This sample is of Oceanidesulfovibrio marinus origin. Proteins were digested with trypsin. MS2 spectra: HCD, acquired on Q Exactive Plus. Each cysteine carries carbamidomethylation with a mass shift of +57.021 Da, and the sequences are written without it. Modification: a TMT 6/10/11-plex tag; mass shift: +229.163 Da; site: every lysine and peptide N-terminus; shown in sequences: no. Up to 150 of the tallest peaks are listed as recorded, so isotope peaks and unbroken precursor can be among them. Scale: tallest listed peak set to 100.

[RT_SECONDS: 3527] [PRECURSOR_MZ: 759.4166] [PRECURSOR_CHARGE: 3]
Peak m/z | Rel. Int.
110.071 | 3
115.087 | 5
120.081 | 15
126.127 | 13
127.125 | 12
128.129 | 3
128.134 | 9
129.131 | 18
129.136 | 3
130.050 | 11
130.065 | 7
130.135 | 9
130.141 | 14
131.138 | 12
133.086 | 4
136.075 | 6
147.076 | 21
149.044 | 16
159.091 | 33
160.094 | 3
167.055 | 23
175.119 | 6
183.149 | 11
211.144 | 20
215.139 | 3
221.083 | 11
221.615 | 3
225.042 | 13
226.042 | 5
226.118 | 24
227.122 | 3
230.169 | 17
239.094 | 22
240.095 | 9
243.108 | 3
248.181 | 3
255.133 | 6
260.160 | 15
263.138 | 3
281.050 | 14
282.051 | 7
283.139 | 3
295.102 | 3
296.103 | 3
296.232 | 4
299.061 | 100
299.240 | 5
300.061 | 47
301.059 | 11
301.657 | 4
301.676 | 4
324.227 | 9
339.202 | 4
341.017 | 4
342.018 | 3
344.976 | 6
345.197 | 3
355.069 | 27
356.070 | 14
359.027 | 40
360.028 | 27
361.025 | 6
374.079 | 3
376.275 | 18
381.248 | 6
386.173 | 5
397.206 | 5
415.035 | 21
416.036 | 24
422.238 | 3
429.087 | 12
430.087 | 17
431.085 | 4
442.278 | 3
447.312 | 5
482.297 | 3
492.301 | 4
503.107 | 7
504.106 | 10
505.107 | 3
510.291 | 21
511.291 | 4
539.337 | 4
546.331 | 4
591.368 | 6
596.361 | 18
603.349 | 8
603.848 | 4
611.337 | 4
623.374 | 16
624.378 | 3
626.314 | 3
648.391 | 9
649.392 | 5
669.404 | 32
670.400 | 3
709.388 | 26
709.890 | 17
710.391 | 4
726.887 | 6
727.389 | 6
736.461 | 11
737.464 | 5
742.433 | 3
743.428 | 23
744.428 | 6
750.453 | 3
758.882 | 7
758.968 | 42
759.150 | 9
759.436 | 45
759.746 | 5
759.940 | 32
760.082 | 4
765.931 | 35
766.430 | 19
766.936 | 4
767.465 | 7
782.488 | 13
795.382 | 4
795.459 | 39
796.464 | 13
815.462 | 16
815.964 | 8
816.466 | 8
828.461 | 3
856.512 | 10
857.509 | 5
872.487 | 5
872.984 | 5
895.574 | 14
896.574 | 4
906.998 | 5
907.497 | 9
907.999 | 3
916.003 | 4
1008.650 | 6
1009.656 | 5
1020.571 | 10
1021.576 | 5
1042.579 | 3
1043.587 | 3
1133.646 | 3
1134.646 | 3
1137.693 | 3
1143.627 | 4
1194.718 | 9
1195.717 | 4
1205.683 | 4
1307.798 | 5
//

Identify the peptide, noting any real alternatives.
{"KFIDENPDLVNSWLQ": "99%"}

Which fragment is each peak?
120.081 [Imm-F] | 126.127 [tag reporter] | 127.125 [tag reporter] | 128.129 [tag reporter] | 128.134 [tag reporter] | 129.131 [tag reporter] | 129.136 [tag reporter] | 130.135 [tag reporter] | 130.141 [tag reporter] | 131.138 [tag reporter] | 147.076 [y_1] | 159.091 [Imm-W] | 160.094 [Imm-W M+1] | 230.169 [whole tag] | 260.160 [y_2] | 546.331 [b_5(2+)] | 603.349 [b_6(2+)] | 603.848 [b_6(2+) M+1] | 709.388 [b_8(2+)] | 709.890 [b_8(2+) M+1] | 710.391 [b_8(2+) M+2] | 765.931 [b_9(2+)] | 766.430 [b_9(2+) M+1] | 766.936 [b_9(2+) M+2] | 815.462 [b_10(2+)] | 815.964 [b_10(2+) M+1] | 816.466 [b_10(2+) M+2] | 872.487 [b_11(2+)] | 872.984 [b_11(2+) M+1] | 906.998 [b_12-H2O(2+)] | 907.497 [b_12-NH3(2+)] | 907.999 [b_12-NH3(2+) M+1] | 916.003 [b_12(2+)] | 1205.683 [b_6]

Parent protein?
Glycine betaine ABC transporter substrate-binding protein (DQK91_03140, A0A6P1ZJF1), residues 269 to 283.

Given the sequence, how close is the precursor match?
The theoretical m/z is 759.4158, which gives an error of +1.1 ppm.

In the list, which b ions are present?
b5, b6, b8, b9, b10, b11 and b12.

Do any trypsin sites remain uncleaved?
1 left uncut: after K1.